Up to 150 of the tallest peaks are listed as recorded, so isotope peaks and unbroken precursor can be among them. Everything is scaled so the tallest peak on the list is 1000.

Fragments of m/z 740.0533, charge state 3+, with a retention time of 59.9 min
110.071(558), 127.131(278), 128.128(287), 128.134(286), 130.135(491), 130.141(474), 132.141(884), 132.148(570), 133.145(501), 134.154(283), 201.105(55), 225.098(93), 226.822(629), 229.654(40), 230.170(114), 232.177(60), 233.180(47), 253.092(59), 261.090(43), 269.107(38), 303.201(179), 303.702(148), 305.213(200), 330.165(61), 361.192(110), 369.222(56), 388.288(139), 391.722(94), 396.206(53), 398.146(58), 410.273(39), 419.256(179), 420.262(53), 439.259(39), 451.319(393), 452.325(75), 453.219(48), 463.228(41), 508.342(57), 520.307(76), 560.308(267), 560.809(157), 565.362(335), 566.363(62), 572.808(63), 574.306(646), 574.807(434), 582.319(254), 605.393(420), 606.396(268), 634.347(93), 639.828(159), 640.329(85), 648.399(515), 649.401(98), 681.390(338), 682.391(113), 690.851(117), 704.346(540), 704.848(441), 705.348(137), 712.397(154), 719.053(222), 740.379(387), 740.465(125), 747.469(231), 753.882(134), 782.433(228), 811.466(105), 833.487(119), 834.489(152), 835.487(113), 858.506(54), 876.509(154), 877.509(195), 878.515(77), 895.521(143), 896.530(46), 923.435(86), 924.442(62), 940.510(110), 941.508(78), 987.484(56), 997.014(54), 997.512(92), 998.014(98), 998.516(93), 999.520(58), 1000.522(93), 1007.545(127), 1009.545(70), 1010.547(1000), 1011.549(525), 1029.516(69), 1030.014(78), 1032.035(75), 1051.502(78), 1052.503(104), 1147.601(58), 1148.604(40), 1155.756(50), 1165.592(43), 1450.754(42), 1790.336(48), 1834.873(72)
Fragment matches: y1 +K(tmtpro) at 451.319; y2 +N at 565.362; y3 +M(ox) at 712.397; y4 +V at 811.466; y5 +E at 940.510; b1 +(tmtpro)-N at 419.256; b2 +Y at 582.319; b3 +V at 681.390; b4 +T at 782.433; b5 +L at 895.521; b6 +D at 1010.547; b7 +H at 1147.601; b7++ at 574.306; b8++ +M at 639.828; b9++ +E at 704.346; b10++ +V at 753.882; y3-CH4SO at 648.399; y4-CH4SO at 747.469; y5-CH4SO at 876.509; y6-CH4SO at 1007.545; b5-H2O at 877.509; int. DH-CO at 225.098; int. DH at 253.092; int. ME at 261.090; int. HM at 269.107; int. TLD at 330.165; int. HME at 398.146; imm H at 110.071; tag ion at 305.213; reporter at 127.131; reporter at 128.128; reporter at 128.134; reporter at 130.135; reporter at 130.141; reporter at 132.141; reporter at 132.148; reporter at 133.145; reporter at 134.154; b1 M+1 at 420.262; y1 M+1 at 452.325; y2 M+1 at 566.363; b7++ M+1 at 574.807; b8++ M+1 at 640.329; y3-CH4SO M+1 at 649.401; b3 M+1 at 682.391; b9++ M+1 at 704.848; b9++ M+2 at 705.348; b5-H2O M+1 at 878.515; b5 M+1 at 896.530; y5 M+1 at 941.508; b6 M+1 at 1011.549; b7 M+1 at 1148.604
Peptide: (tmtpro)-NYVTLDHMEVM(ox)NK(tmtpro) (99%)
Mods: a TMTpro tag on the N-terminus, oxidation on M11 and a TMTpro tag on K13
Calculated mass: 2217.1419 Da
Precursor error: -1.7 ppm
Share of listed intensity explained: 69%
Bond coverage: 12 of 12
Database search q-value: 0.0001
From protein: Molybdopterin oxidoreductase (Bd1609, Q6MML8)

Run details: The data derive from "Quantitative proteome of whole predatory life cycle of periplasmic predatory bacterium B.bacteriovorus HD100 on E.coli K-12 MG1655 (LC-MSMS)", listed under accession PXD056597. The sample under study is from Bdellovibrio bacteriovorus HD100. Sample details: strain: HD100 and K-12 MG1655; material: cell pellet; genotype: wild type; medium: Ca/HEPES buffer. Cleavage enzyme: trypsin. Acquisition instrument: Orbitrap Fusion Lumos.